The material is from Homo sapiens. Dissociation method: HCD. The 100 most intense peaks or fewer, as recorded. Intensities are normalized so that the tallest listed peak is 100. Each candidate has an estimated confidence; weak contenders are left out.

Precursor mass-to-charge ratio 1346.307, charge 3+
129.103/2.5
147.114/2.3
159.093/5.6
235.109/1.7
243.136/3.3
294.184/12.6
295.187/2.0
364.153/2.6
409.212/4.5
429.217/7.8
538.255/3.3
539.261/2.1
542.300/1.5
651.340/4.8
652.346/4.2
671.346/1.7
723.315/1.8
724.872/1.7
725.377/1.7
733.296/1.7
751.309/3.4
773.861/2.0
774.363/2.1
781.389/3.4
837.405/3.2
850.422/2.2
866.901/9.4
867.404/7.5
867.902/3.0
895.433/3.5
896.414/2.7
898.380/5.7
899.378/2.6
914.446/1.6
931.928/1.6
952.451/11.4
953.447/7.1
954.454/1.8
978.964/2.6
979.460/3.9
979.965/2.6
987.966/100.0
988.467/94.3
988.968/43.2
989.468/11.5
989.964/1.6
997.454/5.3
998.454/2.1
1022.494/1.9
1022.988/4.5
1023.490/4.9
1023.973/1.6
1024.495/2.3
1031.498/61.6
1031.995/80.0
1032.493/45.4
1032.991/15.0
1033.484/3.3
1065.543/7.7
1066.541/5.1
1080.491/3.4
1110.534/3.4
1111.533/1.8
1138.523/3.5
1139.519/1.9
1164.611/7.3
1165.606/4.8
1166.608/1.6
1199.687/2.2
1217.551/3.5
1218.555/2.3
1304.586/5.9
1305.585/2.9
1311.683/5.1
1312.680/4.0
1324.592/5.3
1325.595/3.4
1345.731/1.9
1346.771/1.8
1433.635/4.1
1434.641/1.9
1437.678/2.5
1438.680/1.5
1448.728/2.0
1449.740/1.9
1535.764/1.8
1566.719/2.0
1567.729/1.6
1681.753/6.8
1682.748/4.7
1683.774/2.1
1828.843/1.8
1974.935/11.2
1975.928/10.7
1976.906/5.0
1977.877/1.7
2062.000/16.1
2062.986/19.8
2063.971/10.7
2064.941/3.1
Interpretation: [Carbamyl]-GKLSSEDKETMEKAVEEKIEWLESHQDADIEDFK
Estimated confidence: 0.90
Modifications: carbamylation on the N-terminus
Monoisotopic mass: 4035.8895 Da
Explained intensity: 47%
Bond coverage: 13 of 33
Protein: Endoplasmic reticulum chaperone BiP (HSPA5, P11021)
Position in protein: 584-617
Order not shown by the fragments: G1-K18, I19-E20, Q26-D27, A28-D29
Explained peaks: {"147.114": "y1", "294.184": "y2", "409.212": "y3", "538.255": "y4", "651.340": "y5", "837.405": "y7", "1080.491": "y9", "1217.551": "y10", "1304.586": "y11", "1433.635": "y12", "773.861": "y13 2+", "866.901": "y14 2+", "1974.935": "y16", "987.966": "y16 2+", "129.103": "y1-H2O", "978.964": "y16-H2O 2+", "979.460": "y16-NH3 2+", "243.136": "int. IE", "429.217": "int. IEW", "542.300": "int. IEWL", "159.093": "imm(W)", "295.187": "y2 13C", "539.261": "y4 13C", "652.346": "y5 13C", "774.363": "y13 2+ 13C", "867.404": "y14 2+ 13C", "867.902": "y14 2+ 13C2", "979.965": "y16-NH3 2+ 13C", "988.467": "y16 2+ 13C", "988.968": "y16 2+ 13C2", "989.468": "y16 2+ 13C3", "1218.555": "y10 13C", "1305.585": "y11 13C", "1434.641": "y12 13C", "1975.928": "y16 13C"}